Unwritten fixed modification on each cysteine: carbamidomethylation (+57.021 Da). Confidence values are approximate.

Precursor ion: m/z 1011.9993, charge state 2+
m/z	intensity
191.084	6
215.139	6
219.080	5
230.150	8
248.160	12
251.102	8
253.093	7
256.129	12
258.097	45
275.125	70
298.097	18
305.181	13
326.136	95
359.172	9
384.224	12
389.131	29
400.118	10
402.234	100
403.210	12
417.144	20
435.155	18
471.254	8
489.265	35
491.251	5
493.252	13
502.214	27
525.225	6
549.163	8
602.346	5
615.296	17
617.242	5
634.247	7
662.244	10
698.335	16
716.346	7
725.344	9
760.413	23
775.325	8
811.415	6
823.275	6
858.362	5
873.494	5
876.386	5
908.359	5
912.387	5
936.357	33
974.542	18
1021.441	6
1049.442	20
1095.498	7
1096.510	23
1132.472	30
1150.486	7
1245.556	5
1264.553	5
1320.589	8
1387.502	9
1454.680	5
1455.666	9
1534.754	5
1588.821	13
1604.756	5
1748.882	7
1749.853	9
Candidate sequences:
1. HHCPMCLITLGTLSPGTK - 99%
Theoretical neutral mass: 2021.9849 Da; Precursor mass error: -0.4 ppm; Bonds covered: 13 of 17; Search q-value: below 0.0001
Marked peaks:
* 402.234 = y4
* 275.125 = b2
* 489.265 = y5
* 936.357 = b7
* 1132.472 = b9-H2O
* 389.131 = int CPM
* 502.214 = int PMCL
* 760.413 = y8
* 1049.442 = b8
* 417.144 = b3-H2O
* 974.542 = y10
* 298.097 = int HC
* 435.155 = b3
* 615.296 = int PMCLI
* 1588.821 = y15
* 305.181 = y3
* 248.160 = y2
* 256.129 = int PGT
* 384.224 = y4-H2O
* 1320.589 = b11
* 471.254 = y5-H2O
* 549.163 = int CPMC
* 230.150 = y2-H2O
* 1748.882 = y16
* 716.346 = int PMCLIT
* 1150.486 = b9
* 823.275 = b6
* 1021.441 = a8
* 215.139 = int IT
* 602.346 = y6
* 1534.754 = b13
* 1245.556 = b10-H2O
* 908.359 = a7
* 873.494 = y9

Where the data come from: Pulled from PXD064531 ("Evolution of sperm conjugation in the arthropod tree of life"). Sample conditions: organism: Cuerna striata; material: spermatostyles (pooled from several males); extract: SDS-PAGE gel slice, in-gel tryptic digest; fraction: gel slice 2. Protease used: trypsin. The mass spectrometer was Orbitrap Fusion Lumos.